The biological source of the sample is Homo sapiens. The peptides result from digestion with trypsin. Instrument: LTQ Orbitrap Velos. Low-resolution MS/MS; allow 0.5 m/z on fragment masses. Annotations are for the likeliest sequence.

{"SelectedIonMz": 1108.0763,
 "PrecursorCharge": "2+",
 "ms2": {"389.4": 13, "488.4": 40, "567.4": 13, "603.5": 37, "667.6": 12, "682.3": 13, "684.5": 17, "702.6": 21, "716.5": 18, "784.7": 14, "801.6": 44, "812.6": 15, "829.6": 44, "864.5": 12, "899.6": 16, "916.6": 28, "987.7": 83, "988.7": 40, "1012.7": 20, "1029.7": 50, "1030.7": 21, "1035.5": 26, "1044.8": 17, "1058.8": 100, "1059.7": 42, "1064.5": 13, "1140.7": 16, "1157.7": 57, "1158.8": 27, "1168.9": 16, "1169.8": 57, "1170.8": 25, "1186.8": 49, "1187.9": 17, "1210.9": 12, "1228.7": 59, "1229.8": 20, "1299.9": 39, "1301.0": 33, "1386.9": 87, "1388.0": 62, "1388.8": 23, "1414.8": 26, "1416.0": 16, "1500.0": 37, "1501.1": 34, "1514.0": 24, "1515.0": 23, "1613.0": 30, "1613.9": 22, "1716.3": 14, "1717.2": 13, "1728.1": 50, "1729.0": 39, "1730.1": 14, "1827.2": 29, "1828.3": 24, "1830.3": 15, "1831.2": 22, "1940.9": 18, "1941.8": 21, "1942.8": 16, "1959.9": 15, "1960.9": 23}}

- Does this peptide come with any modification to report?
  No modifications to list.

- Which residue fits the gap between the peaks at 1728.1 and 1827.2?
  Subtraction gives 99.1, which matches the residue mass of valine (V) (99.1).

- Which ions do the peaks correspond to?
  389.4: y3 +IEK
488.4: y4 +V
603.5: y5 +D
702.6: y6 +V
801.6: y7 +V
987.7: y9 +GE
1058.8: y10 +A
1186.8: y11 +Q
1299.9: y12 +L
1386.9: y13 +S
1500.0: y14 +L
1830.3: y17 +NSE
716.5: b6
829.6: b7 +L
916.6: b8 +S
1029.7: b9 +L
1157.7: b10 +Q
1228.7: b11 +A
1414.8: b13 +GE
1514.0: b14 +V
1613.0: b15 +V
1728.1: b16 +D
1827.2: b17 +V
684.5: y6-H2O
784.7: y7-NH3
1169.8: y11-NH3
812.6: b7-NH3
899.6: b8-NH3
1012.7: b9-NH3
1140.7: b10-NH3
1210.9: b11-H2O
1035.5: b19²⁺ or y19-H2O²⁺
988.7: y9 M+1
1030.7: b9 M+1
1059.7: y10 M+1
1158.8: b10 M+1
1170.8: y11-NH3 M+1
1187.9: y11 M+1
1229.8: b11 M+1
1301.0: y12 M+1
1388.0: y13 M+1
1416.0: b13 M+1
1501.1: y14 M+1
1515.0: b14 M+1
1613.9: b15 M+1
1729.0: b16 M+1
1828.3: b17 M+1

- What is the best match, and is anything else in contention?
  KQENSELSLQAGEVVDVIEK [confident, 99%]

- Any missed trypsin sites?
  1, after K1.

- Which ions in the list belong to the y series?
  y3, y4, y5, y6, y7, y9, y10, y11, y12, y13, y14 and y17.